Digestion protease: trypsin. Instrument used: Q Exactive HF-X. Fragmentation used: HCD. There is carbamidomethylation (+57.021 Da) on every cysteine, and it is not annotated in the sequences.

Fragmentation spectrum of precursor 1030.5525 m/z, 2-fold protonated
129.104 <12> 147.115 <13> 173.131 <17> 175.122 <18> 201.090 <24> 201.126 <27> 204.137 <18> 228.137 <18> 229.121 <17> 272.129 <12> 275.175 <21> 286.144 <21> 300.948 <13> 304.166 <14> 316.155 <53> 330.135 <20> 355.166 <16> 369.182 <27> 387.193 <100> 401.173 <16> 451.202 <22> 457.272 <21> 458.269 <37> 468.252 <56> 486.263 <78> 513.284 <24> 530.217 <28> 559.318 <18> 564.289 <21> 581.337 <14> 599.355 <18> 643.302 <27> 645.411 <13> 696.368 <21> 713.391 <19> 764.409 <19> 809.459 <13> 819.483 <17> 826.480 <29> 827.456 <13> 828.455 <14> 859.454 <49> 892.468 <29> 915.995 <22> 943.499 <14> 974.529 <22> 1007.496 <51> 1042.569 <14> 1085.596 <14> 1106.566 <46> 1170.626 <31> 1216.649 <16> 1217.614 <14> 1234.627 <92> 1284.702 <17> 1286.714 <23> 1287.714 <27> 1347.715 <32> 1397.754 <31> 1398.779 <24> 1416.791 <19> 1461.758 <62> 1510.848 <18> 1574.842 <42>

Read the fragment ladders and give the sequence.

Precursor m/z 1030.5525 at 2+ works out to 2059.090 Da neutral mass.

For the y series, read from the C-terminus and start from water plus a proton (19.018):
y1 175.122: +156.104 = R
y2 304.166: +129.044 = E
y3 451.202: +147.036 = M(+15.99)
y4 564.289: +113.087 = L/I
y6 764.409: +200.120 = a gap that may be L/I + S, or T + V (this step gives no order)
y7 892.468: +128.059 = Q
y8 1007.496: +115.028 = D
y9 1106.566: +99.070 = V
y10 1234.627: +128.061 = Q
y11 1347.715: +113.088 = L/I
y12 1461.758: +114.043 = N
y13 1574.842: +113.084 = L/I
The whole peptide (MH+) lies 485.26 above the last y ion, matching an open gap

b series | from N-terminus | start H+ (1.007):
b2 201.126: +200.119 = a gap that may be L/I + S, or T + V (this step gives no order)
b3 316.155: +115.029 = D
b4 387.193: +71.038 = A
b5 486.263: +99.070 = V
b7 713.391: +227.128 = a gap that may be A + R, or L/I + N, or Q + V (this step gives no order)
b8 826.480: +113.089 = L/I

These singly charged ions give only part of the sequence: {200.119}DAVLNLQVDQ{200.120}LM(ox)ER. L stands for leucine or isoleucine, which have the same mass.

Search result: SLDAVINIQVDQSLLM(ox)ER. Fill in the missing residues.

The gap of 200.119 is SL, calculated 200.116.
The gap of 200.120 is SL, calculated 200.116.
Calculated mass 2059.062 Da; observed 2059.090 Da.

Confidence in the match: confident, 99%
Peak annotations: a2 at 173.131, y1 at 175.122, b2 at 201.126, internal-IN at 228.137, internal-LD at 229.121, internal-DAV at 286.144, y2 at 304.166, b3 at 316.155, b4-H2O at 369.182, b4 at 387.193, y3 at 451.202, a5 at 458.269, b5-H2O at 468.252, b5 at 486.263, y4 at 564.289, b6-H2O at 581.337, b7-NH3 at 696.368, b7 at 713.391, y6 at 764.409, b8-NH3 at 809.459, b8 at 826.480, y14-H2O 2+ at 828.455, y7 at 892.468, y8-CH4SO at 943.499, y8 at 1007.496, y9-CH4SO at 1042.569, y9 at 1106.566, y10-CH4SO at 1170.626, y10 at 1234.627, y11 at 1347.715, y12-CH4SO at 1397.754, y12 at 1461.758, y13-CH4SO at 1510.848, y13 at 1574.842